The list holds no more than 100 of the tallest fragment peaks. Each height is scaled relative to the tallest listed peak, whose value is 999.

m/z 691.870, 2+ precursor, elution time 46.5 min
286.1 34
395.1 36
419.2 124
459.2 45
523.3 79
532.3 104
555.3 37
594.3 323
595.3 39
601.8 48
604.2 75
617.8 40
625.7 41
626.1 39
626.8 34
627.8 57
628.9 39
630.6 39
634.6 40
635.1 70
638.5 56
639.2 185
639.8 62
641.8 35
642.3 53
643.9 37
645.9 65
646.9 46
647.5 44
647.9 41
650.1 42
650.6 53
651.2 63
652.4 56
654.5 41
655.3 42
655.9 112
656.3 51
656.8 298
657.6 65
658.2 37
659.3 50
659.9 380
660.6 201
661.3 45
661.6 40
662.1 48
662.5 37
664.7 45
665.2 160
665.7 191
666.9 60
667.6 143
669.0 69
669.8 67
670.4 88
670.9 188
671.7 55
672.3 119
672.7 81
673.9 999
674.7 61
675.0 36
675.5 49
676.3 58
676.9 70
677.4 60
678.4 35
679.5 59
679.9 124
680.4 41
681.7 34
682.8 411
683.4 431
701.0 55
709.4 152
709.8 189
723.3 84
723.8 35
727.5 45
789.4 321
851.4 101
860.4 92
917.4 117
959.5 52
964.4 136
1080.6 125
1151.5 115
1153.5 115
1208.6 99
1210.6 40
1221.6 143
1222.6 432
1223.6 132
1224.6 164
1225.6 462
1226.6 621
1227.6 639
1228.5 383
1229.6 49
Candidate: (tmtpro)-NLQEAGYAGR - very strong, 99%
Formula: C53[13C]7H96N16[15N]2O19
Calculated mass: 1381.7275 Da
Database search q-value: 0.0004
Organism: Streptomyces formicae
Residues whose order the peaks leave open: none
Fragment ions:
682.8 → prec-H2O 2+
594.3 → y6
789.4 → b4
660.6 → b3
964.4 → y9
1080.6 → b7
419.2 → b1
917.4 → b6
1151.5 → b8
532.3 → b2
851.4 → y8
1208.6 → b9
860.4 → b5
723.3 → y7
523.3 → y5
642.3 → b3-H2O
595.3 → y6 13C
286.1 → y3-NH3

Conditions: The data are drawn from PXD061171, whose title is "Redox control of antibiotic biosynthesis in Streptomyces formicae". In terms of species, the sample is from Streptomyces formicae. Conditions of this sample: material: whole-cell biomass; medium: SFM agar; time: 5 days growth. Protein cleavage by trypsin. MS/MS on Orbitrap Eclipse, fragmentation by CID. The fragment scans are low resolution (about ±0.5 m/z).